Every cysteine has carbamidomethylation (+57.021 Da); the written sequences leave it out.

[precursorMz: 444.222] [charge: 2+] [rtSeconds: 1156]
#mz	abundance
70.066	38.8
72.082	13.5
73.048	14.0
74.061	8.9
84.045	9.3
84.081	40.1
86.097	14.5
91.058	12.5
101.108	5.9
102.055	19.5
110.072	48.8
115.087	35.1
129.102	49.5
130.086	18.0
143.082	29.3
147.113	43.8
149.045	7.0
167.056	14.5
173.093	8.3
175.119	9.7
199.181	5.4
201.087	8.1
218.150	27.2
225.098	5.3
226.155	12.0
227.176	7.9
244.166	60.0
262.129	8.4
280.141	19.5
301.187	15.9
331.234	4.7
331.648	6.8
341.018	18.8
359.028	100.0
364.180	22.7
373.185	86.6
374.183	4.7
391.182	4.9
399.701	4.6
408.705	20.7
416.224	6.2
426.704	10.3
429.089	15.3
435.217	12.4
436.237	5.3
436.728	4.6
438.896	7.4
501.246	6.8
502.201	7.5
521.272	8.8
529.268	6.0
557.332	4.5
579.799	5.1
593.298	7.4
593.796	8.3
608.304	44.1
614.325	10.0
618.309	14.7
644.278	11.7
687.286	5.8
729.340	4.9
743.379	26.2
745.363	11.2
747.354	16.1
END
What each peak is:
y1 +K: 147.113
y2 +P: 244.166
y4 +YN: 521.272
y5 +S: 608.304
y6 +H: 745.363
y6++: 373.185
y7++ +A: 408.705
b2 +AA: 143.082
b3 +H: 280.141
b6 +SYN: 644.278
y1-H2O: 129.102
y1-NH3: 130.086
y2-H2O: 226.155
y6-H2O++: 364.180
y7-H2O++: 399.701
b3-H2O: 262.129
a2: 115.087
parent-H2O++: 435.217
HS internal: 225.098
HSYN internal: 502.201
imm P: 70.066
imm K-NH3: 84.081
imm K: 101.108
imm H: 110.072
Plausible peptides:
- AAHSYNPK, 99%
Modified residues: none
Chemical formula: C39H58N12O12
Theoretical neutral mass: 886.4297 Da
Cleavages seen: 6 of 7
Protein: YTH domain-containing family protein 1 (YTHDF1, Q9BYJ9)
Protein positions: 373-380
Measured neutral mass: 886.429 Da

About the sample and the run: Sample: Homo sapiens. Sample conditions: material: glioblastoma cell line cells. The spectra were recorded with HCD fragmentation.